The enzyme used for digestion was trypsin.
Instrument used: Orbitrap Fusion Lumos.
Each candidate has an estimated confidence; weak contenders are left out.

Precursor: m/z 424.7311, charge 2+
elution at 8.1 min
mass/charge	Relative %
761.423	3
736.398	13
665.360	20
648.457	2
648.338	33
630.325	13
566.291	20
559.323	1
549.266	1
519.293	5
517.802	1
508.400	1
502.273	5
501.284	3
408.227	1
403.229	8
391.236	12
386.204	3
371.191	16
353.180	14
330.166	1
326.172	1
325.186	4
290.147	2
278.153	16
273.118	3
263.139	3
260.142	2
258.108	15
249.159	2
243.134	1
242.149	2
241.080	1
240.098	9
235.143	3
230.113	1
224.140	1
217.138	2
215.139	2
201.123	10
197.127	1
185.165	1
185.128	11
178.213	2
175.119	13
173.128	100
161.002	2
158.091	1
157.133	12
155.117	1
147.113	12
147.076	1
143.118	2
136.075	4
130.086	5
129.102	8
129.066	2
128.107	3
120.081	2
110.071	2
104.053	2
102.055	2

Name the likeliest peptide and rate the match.
SLEQLMK
Probability correct: 0.85
Alternatives: SLEQIMK - 0.10
Leucine and isoleucine cannot be told apart here.

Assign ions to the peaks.
147.113 y1
278.153 y2
391.236 y3
519.293 y4
648.338 y5
761.423 y6
201.123 b2
330.166 b3
129.102 y1-H2O
130.086 y1-NH3
260.142 y2-H2O
501.284 y4-H2O
502.273 y4-NH3
630.325 y5-H2O
173.128 a2
215.139 int. LE-CO
230.113 int. EQ-CO
240.098 int. EQ-H2O
242.149 int. QL
243.134 int. LE
258.108 int. EQ
353.180 int. LEQ-H2O
371.191 int. LEQ
102.055 Imm-E
104.053 Imm-M

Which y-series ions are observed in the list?
y1, y2, y3, y4, y5 and y6.

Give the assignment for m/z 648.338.
m/z 648.338 = y5; the last 5 residues (EQLMK), charge 1+.

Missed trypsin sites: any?
No site was missed.